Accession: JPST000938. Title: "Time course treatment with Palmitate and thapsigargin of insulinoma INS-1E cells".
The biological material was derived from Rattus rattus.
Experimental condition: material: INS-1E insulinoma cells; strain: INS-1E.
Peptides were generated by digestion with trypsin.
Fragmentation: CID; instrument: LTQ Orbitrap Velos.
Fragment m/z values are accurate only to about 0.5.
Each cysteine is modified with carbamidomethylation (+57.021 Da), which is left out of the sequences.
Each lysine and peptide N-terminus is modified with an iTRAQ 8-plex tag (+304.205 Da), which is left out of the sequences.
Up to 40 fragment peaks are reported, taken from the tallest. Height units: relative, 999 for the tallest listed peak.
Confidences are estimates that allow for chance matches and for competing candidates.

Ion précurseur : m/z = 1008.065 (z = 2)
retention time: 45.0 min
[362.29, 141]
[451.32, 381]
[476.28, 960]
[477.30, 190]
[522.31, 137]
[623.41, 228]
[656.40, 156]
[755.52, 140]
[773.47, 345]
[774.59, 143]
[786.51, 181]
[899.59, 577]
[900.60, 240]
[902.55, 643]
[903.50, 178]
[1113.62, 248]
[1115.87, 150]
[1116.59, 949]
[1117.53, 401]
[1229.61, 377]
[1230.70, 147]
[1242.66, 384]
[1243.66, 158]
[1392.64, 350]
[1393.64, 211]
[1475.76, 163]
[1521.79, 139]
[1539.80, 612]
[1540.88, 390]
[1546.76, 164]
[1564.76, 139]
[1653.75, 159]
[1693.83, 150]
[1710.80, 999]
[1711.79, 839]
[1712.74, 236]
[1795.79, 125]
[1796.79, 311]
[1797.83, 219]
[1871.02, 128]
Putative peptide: GNPTVEVDLYTAK, probability 0.99
Mods: only the fixed ones
Formula: C76[13C]14H147N21[15N]2O28
Cleavages seen: 9 of 12
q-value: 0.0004
Neutral mass: 2014.115 Da
Stretches of unproven order: P3-V5, V7-D8
Peak labels:
362.29,b_1+
451.32,y_1+
476.28,b_2+
477.30,b_2+ iso1
522.31,y_2+
623.41,y_3+
656.40,b_4-H2O+
755.52,b_5-H2O+
773.47,b_5+
774.59,b_5+ iso1
786.51,y_4+
899.59,y_5+
900.60,y_5+ iso1
902.55,b_6+
903.50,b_6+ iso1
1113.62,y_7+
1116.59,b_8+
1117.53,b_8+ iso1
1229.61,b_9+
1230.70,b_9+ iso1
1242.66,y_8+
1243.66,y_8+ iso1
1392.64,b_10+
1393.64,b_10+ iso1
1475.76,b_11-H2O+
1521.79,y_11-H2O+
1539.80,y_11+
1540.88,y_11+ iso1
1546.76,b_12-H2O+
1564.76,b_12+
1653.75,y_12+